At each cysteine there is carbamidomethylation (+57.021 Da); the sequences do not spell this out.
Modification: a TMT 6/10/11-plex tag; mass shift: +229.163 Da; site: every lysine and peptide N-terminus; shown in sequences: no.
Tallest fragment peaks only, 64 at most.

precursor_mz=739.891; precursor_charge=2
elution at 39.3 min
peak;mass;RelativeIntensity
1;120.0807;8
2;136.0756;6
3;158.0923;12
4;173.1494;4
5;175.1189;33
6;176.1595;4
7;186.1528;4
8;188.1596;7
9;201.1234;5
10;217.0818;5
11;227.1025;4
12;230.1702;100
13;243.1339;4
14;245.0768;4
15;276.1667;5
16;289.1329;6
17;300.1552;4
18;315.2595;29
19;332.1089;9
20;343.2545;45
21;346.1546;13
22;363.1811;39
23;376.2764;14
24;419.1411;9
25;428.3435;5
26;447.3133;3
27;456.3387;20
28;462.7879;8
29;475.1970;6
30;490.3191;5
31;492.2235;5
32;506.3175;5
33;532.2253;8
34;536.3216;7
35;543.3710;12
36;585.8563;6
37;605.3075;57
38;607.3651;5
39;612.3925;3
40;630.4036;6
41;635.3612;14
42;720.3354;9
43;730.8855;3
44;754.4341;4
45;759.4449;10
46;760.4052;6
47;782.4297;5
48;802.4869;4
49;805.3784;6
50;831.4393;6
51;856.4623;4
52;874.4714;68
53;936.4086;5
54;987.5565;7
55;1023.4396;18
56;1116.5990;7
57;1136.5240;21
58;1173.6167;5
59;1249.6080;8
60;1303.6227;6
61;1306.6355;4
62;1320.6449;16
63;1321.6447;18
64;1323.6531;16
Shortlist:
1) LLSSEDIEGMR (confidence 99%)
Molecular formula: C59[13C]4H108N15[15N]O22S | Calculated mass: 1477.7649 Da | Matched intensity: 73% | Bonds covered: 10 of 10 | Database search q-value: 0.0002 | Neutral mass: 1477.767 Da | Residues the ladder does not order: none
Ion assignments: 175.12 = y1 | 363.18 = y3 | 492.22 = y4 | 605.31 = y5 | 720.34 = y6 | 936.41 = y8 | 1023.44 = y9 | 1136.52 = y10 | 343.25 = b1 | 456.34 = b2 | 543.37 = b3 | 630.40 = b4 | 759.44 = b5 | 874.47 = b6 | 987.56 = b7 | 1116.60 = b8 | 1173.62 = b9 | 158.09 = y1-NH3 | 289.13 = y2-NH3 | 346.15 = y3-NH3 | 475.20 = y4-NH3 | 612.39 = b4-H2O | 856.46 = b6-H2O | 315.26 = a1 | 428.34 = a2 | 730.89 = precursor-H2O²⁺ | 201.12 = int(LS) | 217.08 = int(SE) | 243.13 = int(IE) | 245.08 = int(ED) | 300.16 = int(IEG) | 332.11 = int(SED) | 419.14 = int(SSED) | 230.17 = whole tag

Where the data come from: The biological source of the sample is Rattus norvegicus. Sample details: material: whole brain. Digestion protease: trypsin. The measurements used Orbitrap Fusion as the mass spectrometer and HCD for fragmentation.